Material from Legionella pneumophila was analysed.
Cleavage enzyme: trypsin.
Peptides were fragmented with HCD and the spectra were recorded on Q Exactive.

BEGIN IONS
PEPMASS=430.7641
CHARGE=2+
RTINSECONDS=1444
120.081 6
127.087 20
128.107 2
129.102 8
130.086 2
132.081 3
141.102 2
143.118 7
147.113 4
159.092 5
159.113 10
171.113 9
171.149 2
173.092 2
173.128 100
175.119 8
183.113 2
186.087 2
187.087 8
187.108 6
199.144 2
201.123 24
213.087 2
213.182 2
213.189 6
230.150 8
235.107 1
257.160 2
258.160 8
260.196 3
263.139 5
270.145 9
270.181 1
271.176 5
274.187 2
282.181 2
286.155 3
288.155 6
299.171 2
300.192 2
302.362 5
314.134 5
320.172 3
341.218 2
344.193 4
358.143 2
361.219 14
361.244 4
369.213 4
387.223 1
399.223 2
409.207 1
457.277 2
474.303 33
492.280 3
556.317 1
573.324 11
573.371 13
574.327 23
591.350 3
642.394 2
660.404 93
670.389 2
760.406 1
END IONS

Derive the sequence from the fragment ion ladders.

Since the precursor at m/z 430.7641 has charge 2+, its neutral mass is 859.514 Da.

y ions in order from the C-terminus, measured from water plus a proton (19.018):
y1 175.119: +156.101 = R
y2 274.187: +99.068 = V
y3 361.219: +87.032 = S
y4 474.303: +113.084 = L/I
y5 573.371: +99.068 = V
y6 660.404: +87.033 = S
Intact peptide (MH+) less the final y ion: 200.12 = a gap (could be L/I + S, or T + V, in either order)

The b-ion series, read from the N-terminus, with a start of 1.007 (one proton):
b2 201.123: +200.116 = a gap (could be L/I + S, or T + V, in either order)
b3 288.155: +87.032 = S
b4 387.223: +99.068 = V

These steps get as far as {200.116}SVLSVR, leaving the gaps open. L stands for leucine or isoleucine, which have the same mass.

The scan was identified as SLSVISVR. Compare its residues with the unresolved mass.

200.116 Da is SL, whose residues add up to 200.116.
Calculated mass 859.513 Da; observed 859.514 Da.

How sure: 0.99
Interpreted peaks: 159.113 -> int SV-CO, 173.128 -> a2, 175.119 -> y1, 183.113 -> b2-H2O, 187.108 -> int SV, 201.123 -> b2, 257.160 -> y2-NH3, 270.145 -> b3-H2O, 274.187 -> y2, 282.181 -> int LSV-H2O, 288.155 -> b3, 300.192 -> int LSV, 344.193 -> y3-NH3, 361.219 -> y3, 369.213 -> b4-H2O, 387.223 -> b4, 457.277 -> y4-NH3, 474.303 -> y4, 573.371 -> y5, 642.394 -> y6-H2O, 660.404 -> y6